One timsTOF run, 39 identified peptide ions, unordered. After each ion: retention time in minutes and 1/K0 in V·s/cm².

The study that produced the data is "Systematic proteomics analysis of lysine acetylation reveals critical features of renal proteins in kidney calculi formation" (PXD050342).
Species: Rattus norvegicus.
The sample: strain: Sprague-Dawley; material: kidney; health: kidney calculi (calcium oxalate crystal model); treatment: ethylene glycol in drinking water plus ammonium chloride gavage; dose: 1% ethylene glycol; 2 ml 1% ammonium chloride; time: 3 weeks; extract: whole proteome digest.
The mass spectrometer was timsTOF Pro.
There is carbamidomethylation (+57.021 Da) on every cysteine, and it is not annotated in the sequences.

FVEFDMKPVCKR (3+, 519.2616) RT 34.7 min; 1/K0 = 0.818
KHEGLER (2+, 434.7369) RT 5.1 min; 1/K0 = 0.784
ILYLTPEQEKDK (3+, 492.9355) RT 31.3 min; 1/K0 = 0.833
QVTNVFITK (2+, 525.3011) RT 35.8 min; 1/K0 = 0.875
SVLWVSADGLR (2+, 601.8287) RT 61.0 min; 1/K0 = 0.935
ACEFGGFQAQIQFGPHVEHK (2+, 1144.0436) RT 53.9 min; 1/K0 = 1.279
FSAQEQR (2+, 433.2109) RT 8.0 min; 1/K0 = 0.792
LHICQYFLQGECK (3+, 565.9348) RT 50.0 min; 1/K0 = 0.809
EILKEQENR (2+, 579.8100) RT 8.4 min; 1/K0 = 0.926
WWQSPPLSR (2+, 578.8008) RT 48.8 min; 1/K0 = 0.916
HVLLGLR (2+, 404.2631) RT 28.3 min; 1/K0 = 0.828
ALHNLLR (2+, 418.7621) RT 13.0 min; 1/K0 = 0.816
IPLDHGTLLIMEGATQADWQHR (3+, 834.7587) RT 69.2 min; 1/K0 = 1.102
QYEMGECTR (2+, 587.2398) RT 12.1 min; 1/K0 = 0.909
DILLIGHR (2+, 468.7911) RT 40.4 min; 1/K0 = 0.845
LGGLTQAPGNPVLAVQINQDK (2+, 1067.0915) RT 64.3 min; 1/K0 = 1.249
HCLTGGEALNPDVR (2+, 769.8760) RT 24.1 min; 1/K0 = 1.059
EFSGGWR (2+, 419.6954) RT 23.4 min; 1/K0 = 0.768
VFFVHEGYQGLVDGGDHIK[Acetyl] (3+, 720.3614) RT 52.3 min; 1/K0 = 1.004
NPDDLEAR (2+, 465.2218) RT 10.5 min; 1/K0 = 0.841
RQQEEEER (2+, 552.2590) RT 4.1 min; 1/K0 = 0.885
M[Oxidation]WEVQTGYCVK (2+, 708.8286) RT 39.4 min; 1/K0 = 0.978
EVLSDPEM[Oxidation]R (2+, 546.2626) RT 15.7 min; 1/K0 = 0.881
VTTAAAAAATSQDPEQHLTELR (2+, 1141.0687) RT 39.7 min; 1/K0 = 1.354
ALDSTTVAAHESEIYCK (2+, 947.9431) RT 31.1 min; 1/K0 = 1.245
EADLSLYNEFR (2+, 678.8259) RT 57.3 min; 1/K0 = 0.988
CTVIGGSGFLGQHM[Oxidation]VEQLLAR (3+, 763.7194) RT 79.1 min; 1/K0 = 0.951
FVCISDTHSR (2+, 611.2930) RT 16.6 min; 1/K0 = 0.958
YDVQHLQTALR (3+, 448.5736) RT 35.3 min; 1/K0 = 0.825
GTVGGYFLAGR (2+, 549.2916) RT 45.0 min; 1/K0 = 0.900
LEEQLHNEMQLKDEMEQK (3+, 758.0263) RT 33.0 min; 1/K0 = 1.009
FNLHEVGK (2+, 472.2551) RT 20.6 min; 1/K0 = 0.857
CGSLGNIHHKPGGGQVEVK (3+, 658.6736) RT 9.1 min; 1/K0 = 0.929
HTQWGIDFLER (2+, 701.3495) RT 62.1 min; 1/K0 = 1.014
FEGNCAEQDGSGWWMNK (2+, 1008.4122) RT 50.2 min; 1/K0 = 1.176
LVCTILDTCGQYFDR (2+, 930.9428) RT 65.2 min; 1/K0 = 1.149
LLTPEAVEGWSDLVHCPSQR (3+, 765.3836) RT 72.9 min; 1/K0 = 1.007
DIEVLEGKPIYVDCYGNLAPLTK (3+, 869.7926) RT 76.1 min; 1/K0 = 1.009
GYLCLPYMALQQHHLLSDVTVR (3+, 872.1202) RT 76.7 min; 1/K0 = 1.090